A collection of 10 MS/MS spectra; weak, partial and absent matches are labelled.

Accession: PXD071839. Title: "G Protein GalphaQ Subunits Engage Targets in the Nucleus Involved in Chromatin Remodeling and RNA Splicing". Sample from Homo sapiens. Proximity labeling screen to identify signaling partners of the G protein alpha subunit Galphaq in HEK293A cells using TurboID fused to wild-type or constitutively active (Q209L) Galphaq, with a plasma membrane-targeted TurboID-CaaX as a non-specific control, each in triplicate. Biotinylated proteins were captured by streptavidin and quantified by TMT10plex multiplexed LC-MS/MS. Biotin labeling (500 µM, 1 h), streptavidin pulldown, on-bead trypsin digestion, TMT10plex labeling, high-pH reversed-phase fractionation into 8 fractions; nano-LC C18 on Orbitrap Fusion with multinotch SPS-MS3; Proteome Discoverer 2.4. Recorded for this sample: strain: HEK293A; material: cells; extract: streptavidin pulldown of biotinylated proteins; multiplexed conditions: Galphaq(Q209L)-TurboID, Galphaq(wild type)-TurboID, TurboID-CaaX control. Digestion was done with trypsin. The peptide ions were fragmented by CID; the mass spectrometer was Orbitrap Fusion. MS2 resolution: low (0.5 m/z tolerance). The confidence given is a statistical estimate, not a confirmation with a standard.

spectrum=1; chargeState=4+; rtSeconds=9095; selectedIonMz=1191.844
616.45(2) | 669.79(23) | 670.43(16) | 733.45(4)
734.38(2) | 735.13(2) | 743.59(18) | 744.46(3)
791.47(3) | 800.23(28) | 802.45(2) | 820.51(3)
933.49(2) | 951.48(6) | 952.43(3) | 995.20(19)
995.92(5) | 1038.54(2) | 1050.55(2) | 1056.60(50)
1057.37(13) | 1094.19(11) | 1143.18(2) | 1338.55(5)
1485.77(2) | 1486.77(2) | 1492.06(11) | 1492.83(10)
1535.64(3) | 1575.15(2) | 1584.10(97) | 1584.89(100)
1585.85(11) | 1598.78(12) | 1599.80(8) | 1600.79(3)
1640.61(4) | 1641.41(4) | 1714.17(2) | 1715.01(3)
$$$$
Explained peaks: 1492.06: y26++, 995.20: y26+++, 1535.64: y27++, 1584.10: y28++, 1056.60: y28+++, 1640.61: y29++, 733.45: b3, 820.51: b4, 951.48: b5, 1038.54: b6, 669.79: b9++, 1485.77: b10, 1598.78: b11, 800.23: b11++, 802.45: b4-H2O, 933.49: b5-H2O, 743.59: b10++ or y19-NH3+++, 1094.19: y29+++ or b17++, 952.43: b5 iso1, 1599.80: b11 iso1
Rank 1: (+304.21)-LWESMSTQAFLPSPPLPSDMLTYTELVLDDQGQLVHMNR
Estimated confidence: low

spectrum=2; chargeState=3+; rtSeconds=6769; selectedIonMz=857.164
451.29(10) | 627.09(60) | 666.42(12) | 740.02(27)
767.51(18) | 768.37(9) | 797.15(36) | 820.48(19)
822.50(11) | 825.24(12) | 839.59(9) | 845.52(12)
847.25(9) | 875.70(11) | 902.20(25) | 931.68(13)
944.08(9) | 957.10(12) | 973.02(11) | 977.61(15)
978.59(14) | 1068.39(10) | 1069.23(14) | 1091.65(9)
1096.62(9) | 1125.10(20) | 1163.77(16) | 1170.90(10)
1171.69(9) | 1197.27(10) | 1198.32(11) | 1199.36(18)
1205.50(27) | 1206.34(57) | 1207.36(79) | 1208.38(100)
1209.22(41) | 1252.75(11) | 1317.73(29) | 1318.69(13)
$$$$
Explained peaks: 451.29: y1, 666.42: y3, 767.51: y4, 977.61: y6, 1091.65: y7, 1317.73: y9, 875.70: y10++, 820.48: b4, 1252.75: b5, 627.09: b5++, 740.02: b7++, 797.15: b8++, 845.52: b9++, 902.20: b10++, 768.37: y4 iso1, 1318.69: y9 iso1
Rank 1: (+304.21)-EWTVK(+304.21)PENPLTSQK(+304.21)
Estimated confidence: high
Calculated mass: 2568.4733 Da
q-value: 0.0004
Species: Homo sapiens
Order not fixed by the main ion series: E1-V4, P6-E7, S12-Q13

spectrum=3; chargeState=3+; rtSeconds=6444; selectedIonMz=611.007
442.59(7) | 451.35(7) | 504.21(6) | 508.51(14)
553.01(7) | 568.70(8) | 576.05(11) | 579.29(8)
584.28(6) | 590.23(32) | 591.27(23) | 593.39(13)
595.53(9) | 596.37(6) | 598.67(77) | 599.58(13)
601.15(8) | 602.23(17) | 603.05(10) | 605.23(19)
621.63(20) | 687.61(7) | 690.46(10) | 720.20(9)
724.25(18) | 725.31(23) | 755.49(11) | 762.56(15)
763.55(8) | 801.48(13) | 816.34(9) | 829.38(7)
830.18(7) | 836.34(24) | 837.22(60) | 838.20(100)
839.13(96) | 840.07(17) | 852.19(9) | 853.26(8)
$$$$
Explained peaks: 590.23: y4, 816.34: y6, 690.46: y8++, 508.51: b3++, 621.63: b5++, 755.49: b7++, 605.23: prec-H2O+++
Rank 1: (+304.21)-FK(+304.21)MPEMHFR
Estimated confidence: fairly high
Calculated mass: 1829.9930 Da
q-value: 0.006
Species: Homo sapiens
Order not fixed by the main ion series: K2-M3, P4-E5, M6-H7, F8-R9

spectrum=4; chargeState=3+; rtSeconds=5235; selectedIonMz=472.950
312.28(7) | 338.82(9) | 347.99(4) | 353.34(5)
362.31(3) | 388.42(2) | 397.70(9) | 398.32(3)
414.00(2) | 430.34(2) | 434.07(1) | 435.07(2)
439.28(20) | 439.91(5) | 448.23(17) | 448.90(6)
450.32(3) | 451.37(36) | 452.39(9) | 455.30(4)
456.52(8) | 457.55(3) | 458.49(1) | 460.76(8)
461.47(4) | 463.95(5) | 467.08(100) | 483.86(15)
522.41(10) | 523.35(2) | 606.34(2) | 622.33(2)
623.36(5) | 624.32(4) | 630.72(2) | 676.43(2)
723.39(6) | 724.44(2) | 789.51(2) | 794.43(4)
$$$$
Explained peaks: 451.37: y1, 522.41: y2, 623.36: y3, 312.28: y3++, 723.39: b4, 362.31: b4++, 794.43: b5, 448.23: b6++, 483.86: b7++, 338.82: y4-H2O++, 439.28: b6-H2O++, 397.70: b5++ or y5++, 467.08: prec-H2O+++, 452.39: y1 iso1, 523.35: y2 iso1, 724.44: b4 iso1
Rank 1: (+304.21)-MTSVATAK(+304.21)
Estimated confidence: fairly high
Runners-up: (+304.21)-GITM(+15.99)ATAK(+304.21) (very low)
The evidence is split between these peptides.
Calculated mass: 1415.8303 Da
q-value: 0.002
Species: Homo sapiens
Order not fixed by the main ion series: M1-V4

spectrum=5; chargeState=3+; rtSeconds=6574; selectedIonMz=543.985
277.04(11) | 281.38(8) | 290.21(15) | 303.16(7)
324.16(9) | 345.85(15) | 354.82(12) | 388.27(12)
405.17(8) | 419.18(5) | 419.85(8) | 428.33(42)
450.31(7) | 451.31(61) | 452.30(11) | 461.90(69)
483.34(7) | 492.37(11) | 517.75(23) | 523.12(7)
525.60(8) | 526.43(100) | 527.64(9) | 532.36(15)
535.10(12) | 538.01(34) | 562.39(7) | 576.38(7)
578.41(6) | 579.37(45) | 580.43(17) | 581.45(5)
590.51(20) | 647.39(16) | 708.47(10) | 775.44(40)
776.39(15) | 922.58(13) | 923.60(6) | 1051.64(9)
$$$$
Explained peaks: 451.31: y1, 579.37: y2, 290.21: y2++, 708.47: y3, 354.82: y3++, 428.33: y4++, 492.37: y5++, 576.38: b3, 647.39: b4, 324.16: b4++, 775.44: b5, 388.27: b5++, 922.58: b6, 461.90: b6++, 1051.64: b7, 526.43: b7++, 590.51: b8++, 562.39: y2-NH3, 419.18: y4-H2O++, 483.34: y5-H2O++, 517.75: b7-H2O++ or b7-NH3++, 538.01: prec-H2O+++, 452.30: y1 iso1, 580.43: y2 iso1, 776.39: b5 iso1, 923.60: b6 iso1
Rank 1: (+304.21)-ASLAQFEQK(+304.21)
Estimated confidence: high
Calculated mass: 1628.9383 Da
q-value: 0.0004
Species: Homo sapiens
Order not fixed by the main ion series: A1-L3

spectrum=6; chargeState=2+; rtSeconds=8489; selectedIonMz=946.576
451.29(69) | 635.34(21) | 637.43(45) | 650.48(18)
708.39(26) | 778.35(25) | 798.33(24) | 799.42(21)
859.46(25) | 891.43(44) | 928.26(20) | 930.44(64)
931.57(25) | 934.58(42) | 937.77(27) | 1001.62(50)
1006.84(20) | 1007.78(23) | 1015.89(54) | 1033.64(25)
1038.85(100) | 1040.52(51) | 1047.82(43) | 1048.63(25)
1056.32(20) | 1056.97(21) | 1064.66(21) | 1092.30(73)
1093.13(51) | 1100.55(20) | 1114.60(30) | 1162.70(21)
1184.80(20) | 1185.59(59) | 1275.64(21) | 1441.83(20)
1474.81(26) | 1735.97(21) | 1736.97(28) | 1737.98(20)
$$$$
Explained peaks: 451.29: y1, 650.48: y3, 778.35: y4, 891.43: y5, 1033.64: y7, 1162.70: y8, 1275.64: y9, 1474.81: y11, 859.46: b5, 930.44: b6, 1001.62: b7, 1114.60: b8, 1441.83: b11, 937.77: prec-H2O++, 931.57: b6 iso1
Rank 1: (+304.21)-LAQLEAALQQAK(+304.21)
Estimated confidence: high
Calculated mass: 1891.1388 Da
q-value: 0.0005
Species: Homo sapiens
Order not fixed by the main ion series: A2-Q3, Q10-A11

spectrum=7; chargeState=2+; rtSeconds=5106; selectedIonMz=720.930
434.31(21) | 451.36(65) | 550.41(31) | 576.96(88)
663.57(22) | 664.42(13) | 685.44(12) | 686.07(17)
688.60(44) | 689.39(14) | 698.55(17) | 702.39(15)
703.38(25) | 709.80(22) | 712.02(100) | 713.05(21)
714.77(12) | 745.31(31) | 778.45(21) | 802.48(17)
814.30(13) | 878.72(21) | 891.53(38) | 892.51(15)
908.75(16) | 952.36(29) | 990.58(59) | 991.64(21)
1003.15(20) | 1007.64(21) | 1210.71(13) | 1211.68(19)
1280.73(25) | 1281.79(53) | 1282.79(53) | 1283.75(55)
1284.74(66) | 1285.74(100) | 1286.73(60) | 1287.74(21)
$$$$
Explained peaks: 451.36: y1, 550.41: y2, 663.57: y3, 878.72: y5, 1007.64: y6, 434.31: b1, 664.42: b3, 778.45: b4, 891.53: b5, 990.58: b6, 712.02: prec-H2O++, 892.51: b5 iso1, 991.64: b6 iso1
Rank 1: (+304.21)-EETNIVK(+304.21)
Estimated confidence: high
Calculated mass: 1439.8481 Da
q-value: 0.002
Species: Homo sapiens
Order not fixed by the main ion series: none

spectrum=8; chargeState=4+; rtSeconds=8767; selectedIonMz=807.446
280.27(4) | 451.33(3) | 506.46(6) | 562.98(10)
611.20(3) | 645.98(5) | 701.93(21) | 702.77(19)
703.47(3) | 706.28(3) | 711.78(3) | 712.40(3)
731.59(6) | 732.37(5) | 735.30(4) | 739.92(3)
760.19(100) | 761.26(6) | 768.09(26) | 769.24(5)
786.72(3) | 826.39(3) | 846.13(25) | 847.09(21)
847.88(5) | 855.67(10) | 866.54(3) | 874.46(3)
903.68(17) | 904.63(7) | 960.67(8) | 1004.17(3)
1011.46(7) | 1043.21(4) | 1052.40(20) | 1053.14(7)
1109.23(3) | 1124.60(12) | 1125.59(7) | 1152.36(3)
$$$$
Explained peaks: 866.54: y7, 731.59: y14++, 760.19: y15++, 903.68: y18++, 1052.40: y21++, 701.93: y21+++, 735.30: b4, 1011.46: b6, 768.09: b11++, 874.46: b14-H2O++, 562.98: b7++ or b2, 1124.60: b7 or b20++
Rank 1: (+304.21)-EEATFELPSLLSSGPAAAATLQLTVLHR
Estimated confidence: fairly high
Calculated mass: 3225.7570 Da
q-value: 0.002
Species: Homo sapiens
Order not fixed by the main ion series: E1-T4, F5-E6, P8-L10, P15-L21, Q22-R28

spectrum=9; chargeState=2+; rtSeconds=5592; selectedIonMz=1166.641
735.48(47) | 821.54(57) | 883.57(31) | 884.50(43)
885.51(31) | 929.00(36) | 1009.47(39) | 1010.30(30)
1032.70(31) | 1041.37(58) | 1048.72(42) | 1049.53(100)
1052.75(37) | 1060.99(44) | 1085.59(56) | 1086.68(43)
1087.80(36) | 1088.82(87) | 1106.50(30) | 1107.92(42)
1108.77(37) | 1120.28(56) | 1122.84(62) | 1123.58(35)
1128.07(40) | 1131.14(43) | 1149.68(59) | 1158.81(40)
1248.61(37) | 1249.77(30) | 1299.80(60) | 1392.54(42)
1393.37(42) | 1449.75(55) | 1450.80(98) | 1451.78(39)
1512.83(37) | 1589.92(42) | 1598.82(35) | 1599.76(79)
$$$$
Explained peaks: 821.54: y4, 1449.75: y10, 883.57: b5
Rank 1: (+304.21)-LIQSHPESAEDLQEK(+304.21)
Estimated confidence: low

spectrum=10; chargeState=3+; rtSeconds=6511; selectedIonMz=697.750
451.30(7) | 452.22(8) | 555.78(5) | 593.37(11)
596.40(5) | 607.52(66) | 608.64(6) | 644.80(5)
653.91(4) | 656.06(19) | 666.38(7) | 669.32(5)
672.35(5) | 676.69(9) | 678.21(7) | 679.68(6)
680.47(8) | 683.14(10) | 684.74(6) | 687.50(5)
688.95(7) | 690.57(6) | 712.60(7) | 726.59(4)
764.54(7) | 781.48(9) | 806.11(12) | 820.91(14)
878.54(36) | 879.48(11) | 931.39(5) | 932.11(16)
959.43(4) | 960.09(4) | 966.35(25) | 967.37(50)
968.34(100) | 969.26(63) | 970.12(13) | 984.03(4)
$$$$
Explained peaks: 451.30: y1, 878.54: y5, 712.60: y7++, 452.22: b1, 607.52: b5++, 656.06: y6++ or b6++, 781.48: y4 or b4, 820.91: b9++ or y9++, 879.48: y5 iso1
Rank 1: (+304.21)-FSEIK(+304.21)PGC(+57.02)LK(+304.21)
Estimated confidence: high
Calculated mass: 2090.2380 Da
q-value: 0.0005
Species: Homo sapiens
Order not fixed by the main ion series: S2-E3, I4-K5, P6-L9